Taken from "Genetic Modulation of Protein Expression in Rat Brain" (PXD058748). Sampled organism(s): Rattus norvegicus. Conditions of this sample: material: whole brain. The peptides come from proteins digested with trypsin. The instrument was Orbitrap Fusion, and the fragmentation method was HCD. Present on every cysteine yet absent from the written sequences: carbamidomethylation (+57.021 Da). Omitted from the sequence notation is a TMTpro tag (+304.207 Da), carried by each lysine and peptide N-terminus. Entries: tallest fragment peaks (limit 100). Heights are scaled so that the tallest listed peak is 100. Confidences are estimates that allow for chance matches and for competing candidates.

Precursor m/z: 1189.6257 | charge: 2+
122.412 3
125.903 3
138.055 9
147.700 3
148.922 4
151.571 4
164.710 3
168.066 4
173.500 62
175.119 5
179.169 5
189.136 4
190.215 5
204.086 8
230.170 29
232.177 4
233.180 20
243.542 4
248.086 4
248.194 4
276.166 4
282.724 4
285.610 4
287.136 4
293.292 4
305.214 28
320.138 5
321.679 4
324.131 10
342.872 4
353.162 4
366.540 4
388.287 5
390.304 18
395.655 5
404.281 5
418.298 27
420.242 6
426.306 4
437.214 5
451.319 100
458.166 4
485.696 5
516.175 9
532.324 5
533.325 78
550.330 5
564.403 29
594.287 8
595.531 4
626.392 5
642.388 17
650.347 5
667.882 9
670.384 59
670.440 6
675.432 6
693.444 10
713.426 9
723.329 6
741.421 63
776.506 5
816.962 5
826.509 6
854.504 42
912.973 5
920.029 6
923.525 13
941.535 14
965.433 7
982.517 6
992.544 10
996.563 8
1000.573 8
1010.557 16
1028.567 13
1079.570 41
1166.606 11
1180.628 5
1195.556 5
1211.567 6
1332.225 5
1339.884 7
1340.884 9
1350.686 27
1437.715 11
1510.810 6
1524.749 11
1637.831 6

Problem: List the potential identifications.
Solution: LDHALSSPSSPCEEIK
Assignment confidence: very strong
Could also be: none in contention

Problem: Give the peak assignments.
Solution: y1 451.319, b2 533.325, b4 741.421, b3 670.384, b5 854.504, y6 1079.570, y2 564.403, whole tag 305.214, y9 1350.686, b1 418.298, a1 390.304, a3 642.388, b7-H2O 1010.557, b6 941.535, b7 1028.567, b6-H2O 923.525, y7 1166.606, y11 1524.749, y10 1437.715, int(DHA) 324.131, y3 693.444, a4 713.426, int(PCEE) 516.175, a7 1000.573, y3-H2O 675.432, y5 982.517, a5 826.509, y12 1637.831, int(DHAL) 437.214, b10++ 650.347, parent-H2O++ 1180.628

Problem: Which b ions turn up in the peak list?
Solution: b1, b2, b3, b4, b5, b6, b7 and b10.